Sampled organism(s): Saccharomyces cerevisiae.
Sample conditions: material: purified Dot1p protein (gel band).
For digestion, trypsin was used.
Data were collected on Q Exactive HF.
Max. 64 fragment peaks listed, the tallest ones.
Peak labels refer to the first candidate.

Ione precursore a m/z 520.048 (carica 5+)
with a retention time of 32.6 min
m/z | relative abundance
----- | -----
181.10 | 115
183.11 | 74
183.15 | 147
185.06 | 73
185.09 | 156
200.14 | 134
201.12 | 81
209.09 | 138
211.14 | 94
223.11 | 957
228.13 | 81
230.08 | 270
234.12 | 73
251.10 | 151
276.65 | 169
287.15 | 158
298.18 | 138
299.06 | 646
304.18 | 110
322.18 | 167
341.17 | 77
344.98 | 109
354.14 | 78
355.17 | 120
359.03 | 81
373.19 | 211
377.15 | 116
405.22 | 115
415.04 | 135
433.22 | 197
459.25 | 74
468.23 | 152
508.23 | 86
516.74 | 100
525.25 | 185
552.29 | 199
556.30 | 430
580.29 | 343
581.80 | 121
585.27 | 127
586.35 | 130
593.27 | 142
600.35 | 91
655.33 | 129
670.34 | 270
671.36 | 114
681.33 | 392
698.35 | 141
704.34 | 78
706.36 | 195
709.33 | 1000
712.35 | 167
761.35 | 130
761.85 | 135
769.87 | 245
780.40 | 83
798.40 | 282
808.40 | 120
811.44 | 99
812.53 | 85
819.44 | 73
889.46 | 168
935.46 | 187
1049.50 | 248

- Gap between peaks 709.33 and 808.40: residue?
  The gap equals 99.07 and corresponds to valine (V), which has a residue mass of 99.07.

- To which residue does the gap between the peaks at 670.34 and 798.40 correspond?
  A difference of 128.06 is observed; it matches glutamine (Q), residue mass 128.06.

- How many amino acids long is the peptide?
  Residue count: 20.

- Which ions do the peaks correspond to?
  m/z 322.18: y2 +FR
m/z 459.25: y3 +H
m/z 556.30: y4 +P
m/z 670.34: y5 +N
m/z 798.40: y6 +Q
m/z 935.46: y7 +H
m/z 468.23: y7 2+
m/z 1049.50: y8 +N
m/z 525.25: y8 2+
m/z 581.80: y9 2+ +I
m/z 655.33: y10 2+ +F
m/z 712.35: y11 2+ +N
m/z 769.87: y12 2+ +D
m/z 304.18: b2 +FR
m/z 433.22: b3 +E
m/z 580.29: b4 +F
m/z 709.33: b5 +E
m/z 355.17: b5 2+
m/z 808.40: b6 +V
m/z 516.74: y8-NH3 2+
m/z 761.35: y12-NH3 2+
m/z 287.15: b2-NH3
m/z 405.22: a3
m/z 552.29: a4
m/z 681.33: a5
m/z 780.40: a6
m/z 200.14: internal-IN-CO
m/z 223.11: internal-SY-CO
m/z 228.13: internal-IN
m/z 230.08: internal-DN
m/z 251.10: internal-SY
m/z 377.15: internal-DNF
m/z 761.85: y12-NH3 2+ 13C

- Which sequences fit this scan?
  FREFEVSYDNFINHQNPHFR, confident

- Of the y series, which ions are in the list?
  y2, y3, y4, y5, y6, y7, y8, y9, y10, y11 and y12.

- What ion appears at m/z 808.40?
  The ion at m/z 808.40 is b6, corresponding to the first 6 residues (FREFEV), charge 1+.

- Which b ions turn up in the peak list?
  b2, b3, b4, b5 and b6.